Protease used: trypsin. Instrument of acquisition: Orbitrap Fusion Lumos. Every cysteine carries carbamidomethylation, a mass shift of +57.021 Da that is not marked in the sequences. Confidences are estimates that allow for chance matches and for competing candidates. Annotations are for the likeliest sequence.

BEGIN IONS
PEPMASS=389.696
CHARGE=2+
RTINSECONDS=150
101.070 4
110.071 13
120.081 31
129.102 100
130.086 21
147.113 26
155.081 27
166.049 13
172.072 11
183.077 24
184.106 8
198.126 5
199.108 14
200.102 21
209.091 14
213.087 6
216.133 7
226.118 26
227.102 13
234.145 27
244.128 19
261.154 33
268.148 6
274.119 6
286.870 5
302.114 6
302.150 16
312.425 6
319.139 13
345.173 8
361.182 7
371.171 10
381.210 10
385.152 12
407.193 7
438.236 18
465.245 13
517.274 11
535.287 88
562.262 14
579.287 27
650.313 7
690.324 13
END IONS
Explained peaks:
imm. Q 101.070
imm. F 120.081
y(1)-H2O 129.102
y(1)-NH3 130.086
y(1) 147.113
b(2)-NH3 183.077
b(2) 200.102
y(2)-NH3 244.128
y(2) 261.154
int NGF 319.139
b(4) 371.171
y(4) 465.245
y(5)-NH3 562.262
y(5) 579.287
y(6)-NH3 690.324
Top hit: AQNGFNK
Reliability: 0.98
Runners-up: none found
PTMs: none | Bonds covered: 5 of 6 | Residues the ladder does not order: A1-Q2